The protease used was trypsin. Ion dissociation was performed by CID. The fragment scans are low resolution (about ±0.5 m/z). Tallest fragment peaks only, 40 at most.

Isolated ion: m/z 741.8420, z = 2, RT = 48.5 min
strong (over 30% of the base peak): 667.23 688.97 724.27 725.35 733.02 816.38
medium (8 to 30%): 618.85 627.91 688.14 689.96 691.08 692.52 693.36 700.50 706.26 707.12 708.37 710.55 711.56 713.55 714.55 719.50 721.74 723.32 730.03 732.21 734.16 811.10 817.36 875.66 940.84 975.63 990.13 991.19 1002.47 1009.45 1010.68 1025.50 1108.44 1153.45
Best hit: DLTGSC(cam)DPYVEVK
Conf.: 90%
Modifications: carbamidomethylation on C6 | Precursor error: -0.9 ppm | Share of listed intensity explained: 15% | Precursor neutral mass: 1481.669 Da
Peak identities: parent-H2O++ 733.02, y_11++ 627.91, y_8 or b_9 1009.45, b_10 1108.44, y_10 1153.45